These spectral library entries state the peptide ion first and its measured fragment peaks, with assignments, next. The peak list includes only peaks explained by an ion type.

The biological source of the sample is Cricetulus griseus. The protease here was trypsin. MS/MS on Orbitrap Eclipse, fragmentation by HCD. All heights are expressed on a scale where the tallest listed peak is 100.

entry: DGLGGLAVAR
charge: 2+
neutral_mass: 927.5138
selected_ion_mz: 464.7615
m/z | norm. int. | assignment
643.3845 | 100 | y7
586.3689 | 21 | y6
529.3402 | 10 | y5
416.2609 | 15 | y4
345.2229 | 7 | y3
258.1432 | 7 | a3
246.1562 | 7 | y2
175.1187 | 18 | y1
173.0556 | 7 | b2
Confidence: confident, 99%

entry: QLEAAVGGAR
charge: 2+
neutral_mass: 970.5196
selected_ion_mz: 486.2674
m/z | norm. int. | assignment
843.4608 | 11 | y9
730.3831 | 86 | y8
601.3401 | 48 | y7
530.3022 | 39 | y6
496.2390 | 9 | b5-NH3
477.2614 | 100 | parent-H2O++
459.2673 | 39 | y5
425.2023 | 26 | b4-NH3
360.1977 | 51 | y4
354.1657 | 22 | b3-NH3
353.1809 | 10 | b3-H2O
303.1764 | 9 | y3
242.1492 | 17 | b2
225.1226 | 19 | b2-NH3
224.1384 | 15 | b2-H2O
214.1549 | 30 | a2
175.1185 | 33 | y1
102.0547 | 28 | imm. E
Confidence: confident, 99%

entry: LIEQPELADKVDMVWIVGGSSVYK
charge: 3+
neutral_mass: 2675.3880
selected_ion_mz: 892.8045
m/z | norm. int. | assignment
1582.8239 | 16 | b14 M+1
1581.8213 | 12 | b14
1440.7175 | 14 | y13
1325.7075 | 9 | y12
1225.6296 | 10 | y22++
1217.1083 | 9 | y22-NH3++
1194.6522 | 11 | y11
1152.5907 | 14 | y21-NH3++
1097.0721 | 64 | y20++
1095.5770 | 51 | y10
909.5024 | 53 | y9
884.4432 | 17 | b15++
796.4191 | 100 | y8
778.4000 | 8 | y8-H2O
697.3506 | 98 | y7
640.3294 | 18 | y6
526.2488 | 9 | int. PELAD
484.2750 | 23 | b4
371.1936 | 11 | int. IEQ
356.2180 | 19 | b3
310.1744 | 22 | y2
300.1693 | 9 | int. WI
272.1764 | 18 | int. WI-CO
258.1078 | 27 | int. EQ
243.1334 | 9 | int. IE
240.0981 | 14 | int. EQ-H2O
227.1751 | 46 | b2
227.1029 | 10 | int. PE
214.1181 | 12 | int. VGG
199.1801 | 70 | a2
Confidence: confident, 99%